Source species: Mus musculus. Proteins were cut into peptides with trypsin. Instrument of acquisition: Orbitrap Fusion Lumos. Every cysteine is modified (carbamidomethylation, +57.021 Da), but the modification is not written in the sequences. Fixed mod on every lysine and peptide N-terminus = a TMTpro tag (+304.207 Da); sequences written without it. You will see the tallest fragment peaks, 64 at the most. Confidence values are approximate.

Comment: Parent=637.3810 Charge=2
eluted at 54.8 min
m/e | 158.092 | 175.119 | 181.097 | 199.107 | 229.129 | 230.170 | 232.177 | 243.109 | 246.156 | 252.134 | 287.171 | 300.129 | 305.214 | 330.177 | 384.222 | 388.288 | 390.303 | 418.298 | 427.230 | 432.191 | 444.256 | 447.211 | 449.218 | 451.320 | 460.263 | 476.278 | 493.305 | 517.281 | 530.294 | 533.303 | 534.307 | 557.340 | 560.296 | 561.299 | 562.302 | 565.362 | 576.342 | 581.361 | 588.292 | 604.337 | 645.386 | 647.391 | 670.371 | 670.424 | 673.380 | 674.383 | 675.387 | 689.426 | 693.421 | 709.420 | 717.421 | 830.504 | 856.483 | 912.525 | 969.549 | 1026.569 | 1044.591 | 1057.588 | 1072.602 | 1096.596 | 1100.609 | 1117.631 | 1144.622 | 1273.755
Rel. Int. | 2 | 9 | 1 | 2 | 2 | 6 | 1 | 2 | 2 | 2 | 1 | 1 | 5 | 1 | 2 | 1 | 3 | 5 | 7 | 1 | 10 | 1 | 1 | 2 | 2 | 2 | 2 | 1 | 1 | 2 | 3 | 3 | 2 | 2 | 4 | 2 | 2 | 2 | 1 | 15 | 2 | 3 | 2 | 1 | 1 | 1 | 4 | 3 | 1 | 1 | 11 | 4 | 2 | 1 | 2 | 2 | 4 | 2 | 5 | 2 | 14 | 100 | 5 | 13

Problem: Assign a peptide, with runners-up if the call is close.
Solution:
#1 GGGQIIPTAR - 99%

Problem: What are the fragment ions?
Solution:
158.092: y1-NH3
175.119: y1
229.129: y2-NH3
243.109: int. GGQ
246.156: y2
305.214: intact tag
330.177: y3-NH3
427.230: y4-NH3
444.256: y4
476.278: b3
557.340: y5
576.342: a4
604.337: b4
670.424: y6
689.426: a5
717.421: b5
830.504: b6
912.525: y9
1273.755: prec

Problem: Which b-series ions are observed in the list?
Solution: b3, b4, b5 and b6.